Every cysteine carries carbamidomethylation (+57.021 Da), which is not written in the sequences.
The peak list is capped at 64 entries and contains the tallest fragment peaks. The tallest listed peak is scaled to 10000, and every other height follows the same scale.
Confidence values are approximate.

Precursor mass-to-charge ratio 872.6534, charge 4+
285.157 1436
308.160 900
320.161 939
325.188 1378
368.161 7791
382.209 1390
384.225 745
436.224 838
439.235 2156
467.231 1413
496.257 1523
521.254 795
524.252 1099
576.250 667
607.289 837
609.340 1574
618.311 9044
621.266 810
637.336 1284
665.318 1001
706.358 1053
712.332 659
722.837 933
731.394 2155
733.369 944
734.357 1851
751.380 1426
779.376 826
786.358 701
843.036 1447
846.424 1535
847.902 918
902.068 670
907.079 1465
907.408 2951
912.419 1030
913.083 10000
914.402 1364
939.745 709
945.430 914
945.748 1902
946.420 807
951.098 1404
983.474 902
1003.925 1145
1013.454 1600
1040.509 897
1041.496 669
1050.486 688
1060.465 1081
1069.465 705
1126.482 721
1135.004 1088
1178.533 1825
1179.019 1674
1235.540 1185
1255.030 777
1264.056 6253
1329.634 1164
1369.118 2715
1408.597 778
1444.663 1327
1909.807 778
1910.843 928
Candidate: FGYVGLNPIGNSNESDEHIDSTTGHDIPGTSEK (0.99)
Modified residues: none; Calculated mass: 3486.5811 Da; Matched intensity: 76%; Protein match: Mediator of RNA polymerase II transcription subunit 17 (MED17, F4K460); Location: 235-267; Species: Arabidopsis thaliana; Precursor neutral mass: 3486.584 Da; Order taken from the database: F1-Y3, P8-I9, N13-E14, S15-D16, S21-T23, G29-K33
Annotation:
  285.157 internal-GLN
  320.161 internal-GYV
  325.188 internal-LNP
  368.161 b3
  382.209 internal-GLNP
  384.225 internal-VGLN
  439.235 a4
  467.231 b4
  496.257 a5
  521.254 y5
  524.252 b5
  609.340 a6
  618.311 y6
  637.336 b6
  665.318 y13(2+)
  722.837 y14(2+)
  731.394 y7
  733.369 b7-H2O
  734.357 b7-NH3
  751.380 b7
  779.376 y15(2+)
  843.036 y24(3+)
  846.424 y8
  847.902 y16(2+)
  912.419 y17(2+)
  913.083 y26(3+)
  951.098 y27(3+)
  983.474 y9
  1013.454 y19(2+)
  1040.509 y10
  1069.465 y20-NH3(2+)
  1126.482 y21-NH3(2+)
  1135.004 y21(2+)
  1178.533 y22(2+)
  1235.540 y23(2+)
  1255.030 y24-H2O(2+)
  1264.056 y24(2+)
  1329.634 y13
  1369.118 y26(2+)
  1444.663 y14

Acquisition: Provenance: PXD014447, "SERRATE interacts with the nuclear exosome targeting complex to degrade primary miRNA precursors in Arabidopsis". Origin (species): Arabidopsis thaliana. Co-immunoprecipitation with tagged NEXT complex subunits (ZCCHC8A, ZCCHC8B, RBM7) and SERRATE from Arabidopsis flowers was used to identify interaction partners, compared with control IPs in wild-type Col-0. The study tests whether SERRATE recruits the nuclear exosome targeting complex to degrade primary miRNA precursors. Digestion enzyme: trypsin. Which instrument? Q Exactive.